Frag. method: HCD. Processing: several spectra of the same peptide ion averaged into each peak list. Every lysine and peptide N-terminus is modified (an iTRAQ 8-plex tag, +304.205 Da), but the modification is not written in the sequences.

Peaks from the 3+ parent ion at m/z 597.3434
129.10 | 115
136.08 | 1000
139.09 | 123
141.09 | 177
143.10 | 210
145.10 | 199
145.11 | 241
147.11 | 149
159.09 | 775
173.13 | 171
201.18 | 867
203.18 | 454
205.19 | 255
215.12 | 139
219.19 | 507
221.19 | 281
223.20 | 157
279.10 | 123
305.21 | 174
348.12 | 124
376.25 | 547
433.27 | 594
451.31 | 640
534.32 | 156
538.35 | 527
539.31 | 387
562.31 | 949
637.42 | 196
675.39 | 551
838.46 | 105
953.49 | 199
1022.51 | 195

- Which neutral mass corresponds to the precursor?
  Neutral mass = 3 × (m/z − 1.00728) = 1789.008 Da.

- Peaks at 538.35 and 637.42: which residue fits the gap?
  Measured gap 99.07 versus residue mass 99.07: a match to valine (V).

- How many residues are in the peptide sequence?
  The peptide is 10 residues long.

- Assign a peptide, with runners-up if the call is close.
  QELYDSLVSK [99%]

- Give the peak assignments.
  immonium Y at 136.08 | internal YD at 279.10 | intact tag at 305.21 | b(1) at 433.27 | y(1) at 451.31 | a(2) at 534.32 | y(2) at 538.35 | b(2) at 562.31 | y(3) at 637.42 | b(3) at 675.39 | b(4) at 838.46 | b(5) at 953.49 | b(6)-18 at 1022.51